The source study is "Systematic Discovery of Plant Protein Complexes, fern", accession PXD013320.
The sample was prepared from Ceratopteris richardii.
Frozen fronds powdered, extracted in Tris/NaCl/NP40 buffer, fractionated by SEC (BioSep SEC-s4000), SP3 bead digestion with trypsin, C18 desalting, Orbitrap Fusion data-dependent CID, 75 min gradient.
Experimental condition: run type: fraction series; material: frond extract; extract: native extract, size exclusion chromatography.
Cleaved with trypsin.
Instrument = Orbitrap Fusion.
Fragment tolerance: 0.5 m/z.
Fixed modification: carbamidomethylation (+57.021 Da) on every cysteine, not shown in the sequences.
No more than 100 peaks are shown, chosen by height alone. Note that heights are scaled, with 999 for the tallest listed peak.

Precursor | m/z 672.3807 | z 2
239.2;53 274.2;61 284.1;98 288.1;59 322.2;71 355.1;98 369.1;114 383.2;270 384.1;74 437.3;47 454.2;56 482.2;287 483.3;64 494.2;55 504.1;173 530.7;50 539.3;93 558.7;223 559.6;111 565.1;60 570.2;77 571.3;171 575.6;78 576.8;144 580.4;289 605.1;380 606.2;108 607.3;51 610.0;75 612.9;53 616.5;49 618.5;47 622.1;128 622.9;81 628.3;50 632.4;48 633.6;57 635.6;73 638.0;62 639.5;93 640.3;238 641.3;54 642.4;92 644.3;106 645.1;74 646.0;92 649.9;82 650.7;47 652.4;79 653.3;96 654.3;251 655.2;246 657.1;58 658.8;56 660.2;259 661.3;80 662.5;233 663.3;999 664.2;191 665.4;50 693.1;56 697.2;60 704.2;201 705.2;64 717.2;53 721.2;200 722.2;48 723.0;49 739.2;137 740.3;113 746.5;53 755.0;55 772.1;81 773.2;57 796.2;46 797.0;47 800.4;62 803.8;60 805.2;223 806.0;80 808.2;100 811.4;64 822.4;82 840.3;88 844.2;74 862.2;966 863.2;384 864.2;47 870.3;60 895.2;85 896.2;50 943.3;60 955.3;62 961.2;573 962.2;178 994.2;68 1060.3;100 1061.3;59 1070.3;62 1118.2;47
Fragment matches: 274.2: y2, 284.1: b3, 355.1: a4, 383.2: b4, 384.1: b4 13C, 454.2: a5, 482.2: b5, 483.3: b5 13C, 504.1: y4, 580.4: y11^2, 605.1: y5, 606.2: y5 13C, 622.1: b7-18, 640.3: b7, 641.3: b7 13C, 663.3: precursor-18^2, 704.2: y6, 705.2: y6 13C, 721.2: b8-18, 722.2: b8-18 13C, 739.2: b8, 805.2: y7, 806.0: y7 13C, 822.4: b9-18, 840.3: b9, 844.2: y8-18, 862.2: y8, 863.2: y8 13C, 943.3: y9-18, 955.3: b10, 961.2: y9, 962.2: y9 13C, 1060.3: y10, 1061.3: y10 13C, 1070.3: b11
Hits:
- IAVVVGTVTDDVR (confidence 99%)
Modifications: none
Molecular formula: C58H102N16O20
Precursor error: +0.9 ppm
Share of listed intensity explained: 56%
Cleavages seen: 10 of 12
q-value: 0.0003